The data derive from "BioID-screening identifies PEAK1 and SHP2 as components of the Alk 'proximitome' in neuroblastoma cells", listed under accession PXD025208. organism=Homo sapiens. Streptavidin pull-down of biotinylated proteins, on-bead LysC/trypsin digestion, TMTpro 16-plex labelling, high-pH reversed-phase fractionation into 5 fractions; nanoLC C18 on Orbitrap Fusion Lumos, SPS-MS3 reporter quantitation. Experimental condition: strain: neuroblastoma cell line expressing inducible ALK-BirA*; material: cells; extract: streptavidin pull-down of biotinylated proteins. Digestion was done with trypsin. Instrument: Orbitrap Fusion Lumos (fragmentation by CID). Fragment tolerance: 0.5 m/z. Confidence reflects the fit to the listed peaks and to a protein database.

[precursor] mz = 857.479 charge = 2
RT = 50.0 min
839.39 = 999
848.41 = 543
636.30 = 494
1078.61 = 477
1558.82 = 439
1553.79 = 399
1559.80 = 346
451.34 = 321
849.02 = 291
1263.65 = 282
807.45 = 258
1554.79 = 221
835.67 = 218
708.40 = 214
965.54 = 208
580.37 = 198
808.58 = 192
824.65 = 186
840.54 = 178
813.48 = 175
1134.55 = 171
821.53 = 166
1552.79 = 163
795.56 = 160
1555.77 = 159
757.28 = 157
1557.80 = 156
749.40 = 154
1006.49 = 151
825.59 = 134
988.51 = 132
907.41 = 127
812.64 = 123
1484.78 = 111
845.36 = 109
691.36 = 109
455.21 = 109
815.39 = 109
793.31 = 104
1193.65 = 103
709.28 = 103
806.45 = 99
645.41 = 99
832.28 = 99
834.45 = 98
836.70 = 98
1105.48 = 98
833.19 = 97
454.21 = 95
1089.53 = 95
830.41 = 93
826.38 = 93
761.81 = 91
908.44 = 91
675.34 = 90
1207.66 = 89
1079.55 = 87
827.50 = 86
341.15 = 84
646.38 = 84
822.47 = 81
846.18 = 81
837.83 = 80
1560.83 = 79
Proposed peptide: (tmtpro)-SEDLGTVQEK(tmtpro) (confidence 99%)
Formula: C61[13C]14H126N14[15N]4O26 | Calculated mass: 1712.9442 Da | Explained intensity: 37% | Backbone bonds with an ion: 8 of 9 | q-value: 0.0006 | Protein's organism: Homo sapiens | Precursor neutral mass: 1712.943 Da
Marked peaks:
839.39 = 999 "?"
848.41 = 543 "prec-H2O++"
636.30 = 494 "b3"
1078.61 = 477 "y7"
1558.82 = 439 "?"
1553.79 = 399 "?"
1559.80 = 346 "?"
451.34 = 321 "y1"
849.02 = 291 "?"
1263.65 = 282 "b9"
807.45 = 258 "y4"
1554.79 = 221 "?"
835.67 = 218 "?"
708.40 = 214 "y3"
965.54 = 208 "y6"
580.37 = 198 "y2"
808.58 = 192 "?"
824.65 = 186 "?"
840.54 = 178 "?"
813.48 = 175 "?"
1134.55 = 171 "b8"
821.53 = 166 "?"
1552.79 = 163 "?"
795.56 = 160 "?"
1555.77 = 159 "?"
757.28 = 157 "?"
1557.80 = 156 "?"
749.40 = 154 "b4"
1006.49 = 151 "b7"
825.59 = 134 "?"
988.51 = 132 "b7-H2O"
907.41 = 127 "b6"
812.64 = 123 "?"
1484.78 = 111 "?"
845.36 = 109 "?"
691.36 = 109 "y3-NH3"
455.21 = 109 "?"
815.39 = 109 "?"
793.31 = 104 "?"
1193.65 = 103 "y8"
709.28 = 103 "y3 iso1"
806.45 = 99 "b5"
645.41 = 99 "?"
832.28 = 99 "?"
834.45 = 98 "?"
836.70 = 98 "?"
1105.48 = 98 "?"
833.19 = 97 "?"
454.21 = 95 "?"
1089.53 = 95 "?"
830.41 = 93 "?"
826.38 = 93 "?"
761.81 = 91 "?"
908.44 = 91 "?"
675.34 = 90 "?"
1207.66 = 89 "?"
1079.55 = 87 "y7 iso1"
827.50 = 86 "?"
341.15 = 84 "?"
646.38 = 84 "?"
822.47 = 81 "?"
846.18 = 81 "?"
837.83 = 80 "?"
1560.83 = 79 "?"